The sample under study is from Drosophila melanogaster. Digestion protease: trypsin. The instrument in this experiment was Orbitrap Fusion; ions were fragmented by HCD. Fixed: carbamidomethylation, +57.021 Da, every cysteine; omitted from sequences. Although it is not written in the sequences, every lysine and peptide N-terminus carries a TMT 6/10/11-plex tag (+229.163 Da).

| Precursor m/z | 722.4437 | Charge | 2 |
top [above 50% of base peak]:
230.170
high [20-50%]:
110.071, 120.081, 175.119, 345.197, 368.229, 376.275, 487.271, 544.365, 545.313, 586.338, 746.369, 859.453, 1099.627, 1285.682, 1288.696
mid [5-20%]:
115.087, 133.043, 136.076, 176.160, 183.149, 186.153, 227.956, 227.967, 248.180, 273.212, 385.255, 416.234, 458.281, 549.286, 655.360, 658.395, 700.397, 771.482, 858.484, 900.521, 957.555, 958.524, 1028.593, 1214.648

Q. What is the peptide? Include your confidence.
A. SIDLIEPAK (0.99)

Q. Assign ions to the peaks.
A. 230.170 whole tag, 376.275 y1, 544.365 y3, 545.313 b3, 658.395 b4, 771.482 b5, 900.521 b6

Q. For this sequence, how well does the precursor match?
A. With a calculated m/z of 722.4448, the error comes to -1.5 ppm.

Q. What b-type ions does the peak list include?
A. b3, b4, b5 and b6.

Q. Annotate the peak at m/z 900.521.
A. The identity of the m/z 900.521 peak is b6: the first 6 residues (SIDLIE), charge 1+.

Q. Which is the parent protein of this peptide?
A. Enhancer of mRNA-decapping protein 3 (Edc3, Q9VVI2), residues 64 to 72.